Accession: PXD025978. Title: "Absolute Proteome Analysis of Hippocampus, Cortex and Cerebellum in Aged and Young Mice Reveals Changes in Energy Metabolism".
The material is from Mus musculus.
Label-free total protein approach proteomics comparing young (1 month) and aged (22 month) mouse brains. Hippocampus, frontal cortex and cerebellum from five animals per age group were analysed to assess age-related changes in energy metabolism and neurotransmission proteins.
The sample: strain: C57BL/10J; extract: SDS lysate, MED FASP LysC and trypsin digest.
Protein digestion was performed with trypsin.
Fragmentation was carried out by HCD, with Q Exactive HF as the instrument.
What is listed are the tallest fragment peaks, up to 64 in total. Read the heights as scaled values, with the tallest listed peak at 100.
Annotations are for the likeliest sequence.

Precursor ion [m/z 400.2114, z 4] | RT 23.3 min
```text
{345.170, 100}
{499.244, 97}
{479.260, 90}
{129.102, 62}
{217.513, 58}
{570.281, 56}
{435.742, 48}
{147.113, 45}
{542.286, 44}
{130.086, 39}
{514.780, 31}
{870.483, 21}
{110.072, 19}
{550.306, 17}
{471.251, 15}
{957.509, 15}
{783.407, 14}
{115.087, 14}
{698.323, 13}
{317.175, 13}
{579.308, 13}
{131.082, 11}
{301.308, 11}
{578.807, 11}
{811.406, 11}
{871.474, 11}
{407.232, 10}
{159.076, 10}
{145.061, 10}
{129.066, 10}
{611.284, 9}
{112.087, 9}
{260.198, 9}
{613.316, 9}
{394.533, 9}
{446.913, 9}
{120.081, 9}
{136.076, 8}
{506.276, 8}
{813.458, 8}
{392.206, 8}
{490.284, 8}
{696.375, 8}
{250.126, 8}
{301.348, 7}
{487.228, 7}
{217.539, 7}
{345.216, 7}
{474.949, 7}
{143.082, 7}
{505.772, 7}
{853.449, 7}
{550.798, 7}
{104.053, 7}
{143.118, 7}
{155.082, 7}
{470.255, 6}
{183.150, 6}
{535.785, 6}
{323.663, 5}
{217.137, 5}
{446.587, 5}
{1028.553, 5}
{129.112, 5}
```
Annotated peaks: y1 +K at 147.113 | y2 +L at 260.198 | y7 at 813.458 | y7(2+) at 407.232 | y8 +G at 870.483 | y8(2+) at 435.742 | y9 +S at 957.509 | y9(2+) at 479.260 | y10 +A at 1028.553 | y10(2+) at 514.780 | y12(2+) +GA at 578.807 | b3 +RMG at 345.170 | b5 +PG at 499.244 | b5(2+) at 250.126 | b6 +A at 570.281 | y1-H2O at 129.102 | y1-NH3 at 130.086 | y8-NH3 at 853.449 | y9-H2O(2+) at 470.255 | y10-H2O(2+) at 505.772 | a1 at 129.112 | a3 at 317.175 | a5 at 471.251 | a6 at 542.286 | int AA-CO at 115.087 | int GA at 129.066 | int AS-CO at 131.082 | int AA at 143.082 | int SG at 145.061 | int GP at 155.082 | int AS at 159.076 | M immonium at 104.053 | R-NH3 immonium at 112.087 | y10-H2O(2+)+i at 506.276 | y12(2+)+i at 579.308
Sequence: RMGPGAASGGERPNLK
Conf.: 99%
Calculated mass: 1596.8155 Da
Error: +0.6 ppm
Intensity explained: 74%
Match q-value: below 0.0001
From protein: Ras-related protein Rab-1B (Rab1b, Q9D1G1)
Protein positions: 172-187
Precursor neutral mass: 1596.816 Da
Order not shown by the fragments: R1-G3, G10-N14